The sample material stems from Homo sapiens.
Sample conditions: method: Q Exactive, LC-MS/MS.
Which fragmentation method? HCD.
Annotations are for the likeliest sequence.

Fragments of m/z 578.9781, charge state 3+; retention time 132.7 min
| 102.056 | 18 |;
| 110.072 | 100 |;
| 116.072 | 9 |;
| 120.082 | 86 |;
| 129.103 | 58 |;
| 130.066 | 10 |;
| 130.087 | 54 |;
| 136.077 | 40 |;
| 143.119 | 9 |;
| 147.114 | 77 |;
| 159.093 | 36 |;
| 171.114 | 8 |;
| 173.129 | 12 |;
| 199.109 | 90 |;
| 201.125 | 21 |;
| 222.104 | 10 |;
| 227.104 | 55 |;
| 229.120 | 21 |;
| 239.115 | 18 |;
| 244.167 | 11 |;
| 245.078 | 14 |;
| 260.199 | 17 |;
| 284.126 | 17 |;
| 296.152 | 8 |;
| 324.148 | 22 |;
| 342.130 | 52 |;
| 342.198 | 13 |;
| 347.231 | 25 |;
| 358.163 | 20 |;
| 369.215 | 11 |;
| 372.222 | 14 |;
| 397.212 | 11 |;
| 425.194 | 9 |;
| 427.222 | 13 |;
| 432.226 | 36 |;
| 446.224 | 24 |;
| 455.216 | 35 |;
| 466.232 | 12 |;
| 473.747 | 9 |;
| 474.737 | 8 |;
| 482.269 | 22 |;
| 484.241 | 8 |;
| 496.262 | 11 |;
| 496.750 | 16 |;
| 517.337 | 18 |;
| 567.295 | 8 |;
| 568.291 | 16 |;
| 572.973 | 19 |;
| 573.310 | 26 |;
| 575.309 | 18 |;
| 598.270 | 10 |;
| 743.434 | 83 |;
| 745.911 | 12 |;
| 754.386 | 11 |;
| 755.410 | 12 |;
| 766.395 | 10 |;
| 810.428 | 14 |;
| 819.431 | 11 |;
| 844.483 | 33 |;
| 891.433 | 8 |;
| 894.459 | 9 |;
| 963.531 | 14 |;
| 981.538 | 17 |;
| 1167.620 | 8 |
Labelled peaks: 147.114 (y1 +K); 260.199 (y2 +I); 347.231 (y3 +S); 517.337 (y5 +GI); 743.434 (y7 +PE); 372.222 (y7++); 844.483 (y8 +T); 981.538 (y9 +H); 1167.620 (y10 +W); 819.431 (y14++); 227.104 (b2 +PE); 342.130 (b3 +D); 455.216 (b4 +L); 754.386 (b6 +IW); 891.433 (b7 +H); 446.224 (b7++); 496.750 (b8++ +T); 129.103 (y1-H2O); 130.087 (y1-NH3); 963.531 (y9-H2O); 482.269 (y9-H2O++); 575.309 (y10-H2O++); 745.911 (y13-H2O++); 810.428 (y14-H2O++); 199.109 (a2); 427.222 (a4); 572.973 (p-H2O+++); 143.119 (int(GI-CO)); 171.114 (int(GI)); 173.129 (int(IS-CO)); 201.125 (int(IS)); 229.120 (int(DL)); 239.115 (int(HT)); 245.078 (int(ED)); 284.126 (int(PEG)); 296.152 (int(WH-CO)); 324.148 (int(WH)); 358.163 (int(EDL)); 397.212 (int(PEGI)); 425.194 (int(WHT)); 484.241 (int(PEGIS)); 102.056 (imm. E); 110.072 (imm. H); 159.093 (imm. W); 573.310 (p-H2O+++ M+1)
Shortlist:
  PEDLIWHTPEGISIK, near certain, 99%
Elemental formula: C80H123N19O24
Calculated monoisotopic mass: 1733.8988 Da
Precursor error: +7.8 ppm
Share of listed intensity explained: 78%
Protein's organism: Homo sapiens